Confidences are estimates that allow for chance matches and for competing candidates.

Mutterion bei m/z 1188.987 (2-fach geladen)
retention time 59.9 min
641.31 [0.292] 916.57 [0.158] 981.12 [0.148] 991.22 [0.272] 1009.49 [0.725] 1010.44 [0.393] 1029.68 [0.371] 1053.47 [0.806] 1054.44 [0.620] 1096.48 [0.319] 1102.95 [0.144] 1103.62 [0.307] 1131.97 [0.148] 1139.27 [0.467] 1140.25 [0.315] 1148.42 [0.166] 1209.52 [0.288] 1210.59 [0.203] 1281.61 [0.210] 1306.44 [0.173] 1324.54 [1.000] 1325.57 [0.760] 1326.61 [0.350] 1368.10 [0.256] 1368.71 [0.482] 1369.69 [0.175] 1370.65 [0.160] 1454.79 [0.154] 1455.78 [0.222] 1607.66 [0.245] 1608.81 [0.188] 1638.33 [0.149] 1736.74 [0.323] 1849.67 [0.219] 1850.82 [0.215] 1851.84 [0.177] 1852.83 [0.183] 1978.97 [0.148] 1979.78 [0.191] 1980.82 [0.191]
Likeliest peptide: ATFGC(cam)HDGYSLDGPEEIEC(triox)TK (85%)
Molecular formula: C98H145N25O40S2 | Calculated mass: 2375.9522 Da | Bond coverage: 10 of 20 | Protein match: Beta-2-glycoprotein 1 (APOH, P02749) | Protein positions: 230-250 | Precursor neutral mass: 2375.959 Da | Order not fixed by the main ion series: A1-T2, G4-Y9, G13-E15, C19-K21
Fragment ions: b12 at 1324.54, y9 at 1053.47, b12 iso1 at 1325.57, b9 at 1009.49, y9 iso1 at 1054.44, y12 at 1368.71, b9 iso1 at 1010.44, y18++ at 1029.68, b16 at 1736.74, b10 at 1096.48, y5 at 641.31, b11 at 1209.52, b15 at 1607.66, b17 at 1849.67, b17 iso1 at 1850.82, y11 at 1281.61, b11 iso1 at 1210.59, b18 iso1 at 1979.78, b15 iso1 at 1608.81, y12 iso1 at 1369.69, b17-H2O++ at 916.57, b18 at 1978.97, b18-H2O++ at 981.12, y19++ at 1102.95

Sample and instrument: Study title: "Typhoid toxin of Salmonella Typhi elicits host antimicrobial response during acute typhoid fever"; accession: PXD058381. In terms of species, the sample is from Homo sapiens. The digestion used trypsin. Fragmentation: CID; instrument: LTQ Orbitrap Elite. Expect fragment mass errors of up to 0.5 m/z.